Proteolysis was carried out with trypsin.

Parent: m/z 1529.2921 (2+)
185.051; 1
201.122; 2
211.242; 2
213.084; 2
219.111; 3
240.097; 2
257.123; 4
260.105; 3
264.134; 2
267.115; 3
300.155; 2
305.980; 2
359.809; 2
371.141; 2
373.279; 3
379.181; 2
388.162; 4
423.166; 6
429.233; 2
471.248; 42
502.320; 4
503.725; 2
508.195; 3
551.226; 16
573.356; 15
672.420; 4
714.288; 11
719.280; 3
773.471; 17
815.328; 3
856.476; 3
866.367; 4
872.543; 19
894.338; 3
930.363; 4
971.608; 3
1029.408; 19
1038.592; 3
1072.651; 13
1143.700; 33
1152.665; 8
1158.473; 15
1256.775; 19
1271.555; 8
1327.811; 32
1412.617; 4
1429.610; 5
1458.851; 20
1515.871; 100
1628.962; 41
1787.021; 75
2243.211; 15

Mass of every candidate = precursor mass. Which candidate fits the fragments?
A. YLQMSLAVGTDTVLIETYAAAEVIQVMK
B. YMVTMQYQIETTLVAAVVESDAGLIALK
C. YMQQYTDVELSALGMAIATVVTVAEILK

Chosen: C (YMQQYTDVELSALGMAIATVVTVAEILK). Matching b and y ions: 0 for A, 0 for B and 23 for C.

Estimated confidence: 99%
Peak annotations: 1515.871 is y15+, 1787.021 is y18+, 1628.962 is y16+, 1143.700 is y11+, 1327.811 is y13+, 1458.851 is y14+, 1256.775 is y12+, 872.543 is y8+, 773.471 is y7+, 551.226 is b4+, 1158.473 is b9+, 573.356 is y5+, 1072.651 is y10+, 714.288 is b5+, 1271.555 is b10+, 423.166 is b3+, 1429.610 is b12+, 502.320 is y4+, 257.123 is int. QQ, 930.363 is b7+, 672.420 is y6+, 388.162 is int. MQQ, 971.608 is y9+, 373.279 is y3+, 815.328 is b6+, 260.105 is int. MQ, 267.115 is a2+, 300.155 is int. VAE, 429.233 is int. VELS, 201.122 is int. LS